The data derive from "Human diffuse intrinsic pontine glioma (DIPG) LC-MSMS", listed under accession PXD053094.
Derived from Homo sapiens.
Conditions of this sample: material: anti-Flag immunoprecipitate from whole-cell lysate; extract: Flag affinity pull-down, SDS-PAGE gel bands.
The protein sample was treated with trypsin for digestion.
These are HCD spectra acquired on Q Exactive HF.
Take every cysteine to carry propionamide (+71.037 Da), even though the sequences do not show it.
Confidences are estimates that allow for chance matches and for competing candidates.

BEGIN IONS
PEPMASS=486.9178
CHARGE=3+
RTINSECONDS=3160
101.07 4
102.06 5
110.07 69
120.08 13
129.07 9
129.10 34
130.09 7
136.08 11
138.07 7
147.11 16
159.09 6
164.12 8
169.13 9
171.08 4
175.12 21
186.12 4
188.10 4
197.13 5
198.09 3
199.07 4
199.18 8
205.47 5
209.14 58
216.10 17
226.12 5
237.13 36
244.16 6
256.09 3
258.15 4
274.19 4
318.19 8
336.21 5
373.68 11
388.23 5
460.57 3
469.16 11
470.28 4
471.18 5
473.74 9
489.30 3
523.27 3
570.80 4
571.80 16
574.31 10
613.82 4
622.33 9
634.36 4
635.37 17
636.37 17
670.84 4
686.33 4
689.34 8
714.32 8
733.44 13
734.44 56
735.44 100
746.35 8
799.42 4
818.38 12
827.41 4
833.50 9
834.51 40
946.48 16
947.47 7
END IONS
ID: TNTPVKEDWNVR (very high, 99%)
Modifications: none
Calculated monoisotopic mass: 1457.7263 Da
Mass error: +3.6 ppm
Matched intensity: 19%
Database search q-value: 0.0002
Protein match: General transcription factor II-I (GTF2I, P78347)
Taxon: Homo sapiens
Neutral mass: 1457.732 Da
Stretches of unproven order: T1-N2
Interpreted peaks: 102.06 -> imm. E, 159.09 -> imm. W, 175.12 -> y1, 188.10 -> a2, 198.09 -> b2-H2O, 199.07 -> b2-NH3, 216.10 -> b2, 274.19 -> y2, 388.23 -> y3, 473.74 -> y7 2+, 523.27 -> y8 2+, 571.80 -> y9 2+, 574.31 -> y4, 622.33 -> y10 2+, 670.84 -> y11-NH3 2+, 689.34 -> y5, 818.38 -> y6, 946.48 -> y7